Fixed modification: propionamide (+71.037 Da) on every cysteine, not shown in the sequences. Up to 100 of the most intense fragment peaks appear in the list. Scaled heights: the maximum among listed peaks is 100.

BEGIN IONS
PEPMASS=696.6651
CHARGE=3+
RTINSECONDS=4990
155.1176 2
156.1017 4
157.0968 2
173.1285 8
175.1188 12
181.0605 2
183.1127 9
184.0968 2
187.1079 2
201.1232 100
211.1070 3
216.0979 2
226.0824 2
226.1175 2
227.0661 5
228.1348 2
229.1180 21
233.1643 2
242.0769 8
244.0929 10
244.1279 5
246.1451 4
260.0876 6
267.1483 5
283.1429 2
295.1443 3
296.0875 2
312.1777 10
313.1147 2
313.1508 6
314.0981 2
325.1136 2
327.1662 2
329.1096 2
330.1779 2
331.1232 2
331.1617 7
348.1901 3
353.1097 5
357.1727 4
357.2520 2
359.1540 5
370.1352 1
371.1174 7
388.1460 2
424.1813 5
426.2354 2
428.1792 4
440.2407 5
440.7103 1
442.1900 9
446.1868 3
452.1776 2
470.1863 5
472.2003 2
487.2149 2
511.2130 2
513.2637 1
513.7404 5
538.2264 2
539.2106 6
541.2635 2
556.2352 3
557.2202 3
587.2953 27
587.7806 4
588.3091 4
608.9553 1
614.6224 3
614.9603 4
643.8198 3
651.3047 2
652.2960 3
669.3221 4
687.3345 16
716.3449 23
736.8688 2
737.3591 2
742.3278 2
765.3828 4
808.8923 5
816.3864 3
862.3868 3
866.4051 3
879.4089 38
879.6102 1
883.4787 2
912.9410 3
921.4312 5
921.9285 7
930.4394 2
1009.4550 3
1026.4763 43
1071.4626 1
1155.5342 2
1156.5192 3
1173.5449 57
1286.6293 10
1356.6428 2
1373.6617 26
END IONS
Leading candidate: DLQDSGVSIFFYEFQHR, 99%
Mass error: -0.7 ppm
Cleavages seen: 14 of 16
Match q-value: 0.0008
Protein match: Carboxylic ester hydrolase (CES3, F1MI11)
Peak labels:
m/z 157.0968: internal-GV
m/z 175.1188: y1
m/z 187.1079: internal-VS
m/z 201.1232: a2
m/z 211.1070: b2-18
m/z 216.0979: internal-QD-28
m/z 226.1175: internal-SGV-18
m/z 229.1180: b2
m/z 242.0769: internal-DSG-18
m/z 244.0929: internal-QD
m/z 244.1279: internal-SGV
m/z 260.0876: internal-DSG
m/z 267.1483: internal-FF-28
m/z 295.1443: internal-FF
m/z 312.1777: y2
m/z 313.1147: internal-QDS-18
m/z 330.1779: internal-SIF-18
m/z 331.1232: internal-QDS
m/z 331.1617: internal-SGVS
m/z 348.1901: internal-SIF
m/z 357.1727: b3
m/z 359.1540: internal-DSGV
m/z 388.1460: internal-QDSG
m/z 440.2407: y3
m/z 472.2003: b4
m/z 513.7404: y7^2+
m/z 643.8198: y9^2+
m/z 687.3345: y10^2+
m/z 716.3449: y5
m/z 736.8688: y11^2+
m/z 765.3828: y12^2+
m/z 808.8923: y13^2+
m/z 862.3868: y6-17
m/z 866.4051: y14^2+
m/z 879.4089: y6
m/z 921.4312: y15-18^2+
m/z 921.9285: y15-17^2+
m/z 930.4394: y15^2+
m/z 1009.4550: y7-17
m/z 1026.4763: y7
m/z 1155.5342: y8-18
m/z 1156.5192: y8-17
m/z 1173.5449: y8
m/z 1286.6293: y9
m/z 1356.6428: y10-17
m/z 1373.6617: y10

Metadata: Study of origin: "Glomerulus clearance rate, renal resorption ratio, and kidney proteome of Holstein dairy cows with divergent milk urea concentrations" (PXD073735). Taxon: Bos taurus. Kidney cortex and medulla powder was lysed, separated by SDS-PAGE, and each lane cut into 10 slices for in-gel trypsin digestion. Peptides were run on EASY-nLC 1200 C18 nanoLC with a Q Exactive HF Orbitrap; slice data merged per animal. Recorded for this sample: strain: German Holstein; material: kidney cortex and medulla; medium: total mixed ration, 15% crude protein. Proteins were digested with trypsin. MS used: Q Exactive HF.